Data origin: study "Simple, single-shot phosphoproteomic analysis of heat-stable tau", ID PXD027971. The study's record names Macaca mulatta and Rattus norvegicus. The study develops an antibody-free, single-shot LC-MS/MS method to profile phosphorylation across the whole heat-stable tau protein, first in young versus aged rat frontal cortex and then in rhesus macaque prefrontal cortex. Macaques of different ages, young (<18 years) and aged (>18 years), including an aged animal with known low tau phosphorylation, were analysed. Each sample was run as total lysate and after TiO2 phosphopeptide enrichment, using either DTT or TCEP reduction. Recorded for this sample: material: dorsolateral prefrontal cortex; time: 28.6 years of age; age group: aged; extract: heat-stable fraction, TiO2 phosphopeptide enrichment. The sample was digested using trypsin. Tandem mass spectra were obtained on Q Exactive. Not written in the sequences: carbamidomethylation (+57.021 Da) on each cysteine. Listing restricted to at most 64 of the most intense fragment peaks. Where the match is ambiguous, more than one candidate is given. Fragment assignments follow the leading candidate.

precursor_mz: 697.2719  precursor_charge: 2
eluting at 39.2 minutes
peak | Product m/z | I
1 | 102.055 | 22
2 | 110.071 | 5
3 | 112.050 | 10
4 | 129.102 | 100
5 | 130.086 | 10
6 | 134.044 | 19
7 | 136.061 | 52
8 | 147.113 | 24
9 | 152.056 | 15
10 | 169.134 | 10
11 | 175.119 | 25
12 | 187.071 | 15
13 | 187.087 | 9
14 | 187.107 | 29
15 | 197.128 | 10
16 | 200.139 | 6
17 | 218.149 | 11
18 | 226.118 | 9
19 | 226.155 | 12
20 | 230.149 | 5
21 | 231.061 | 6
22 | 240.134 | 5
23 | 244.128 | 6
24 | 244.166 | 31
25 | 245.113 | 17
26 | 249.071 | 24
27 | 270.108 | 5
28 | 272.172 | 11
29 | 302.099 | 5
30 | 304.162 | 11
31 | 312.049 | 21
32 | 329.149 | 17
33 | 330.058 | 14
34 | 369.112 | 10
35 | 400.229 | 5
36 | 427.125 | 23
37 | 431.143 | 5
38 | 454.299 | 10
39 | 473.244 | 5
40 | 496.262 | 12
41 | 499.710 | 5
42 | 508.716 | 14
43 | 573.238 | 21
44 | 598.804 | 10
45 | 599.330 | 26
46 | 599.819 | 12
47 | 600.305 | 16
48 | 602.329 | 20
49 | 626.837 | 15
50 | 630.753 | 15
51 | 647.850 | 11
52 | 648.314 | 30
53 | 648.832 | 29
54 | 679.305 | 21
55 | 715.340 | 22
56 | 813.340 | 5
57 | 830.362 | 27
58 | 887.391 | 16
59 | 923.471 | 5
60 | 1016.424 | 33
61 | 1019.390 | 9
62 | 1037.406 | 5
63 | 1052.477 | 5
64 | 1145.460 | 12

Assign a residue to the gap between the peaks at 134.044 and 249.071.
A residue mass of 115.027, that of aspartate (D), matches the observed gap of 115.027.

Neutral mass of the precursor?
The value is 1392.529 Da, the product of (m/z − 1.00728) and 2.

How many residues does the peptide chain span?
Residue count: 12.

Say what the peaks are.
134.044 y1, 249.071 y2, 400.229 b3, 600.305 b5, 715.340 b6, 830.362 b7, 887.391 b8, 1016.424 b9, 508.716 b9²⁺, 1145.460 b10, 573.238 b10²⁺, 630.753 b11²⁺, 231.061 y2-H2O, 813.340 b7-NH3, 499.710 b9-H2O²⁺, 302.099 internal DGE, 102.055 imm(E)

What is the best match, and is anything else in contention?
{"KRDAEDDGEEDD": "98%"}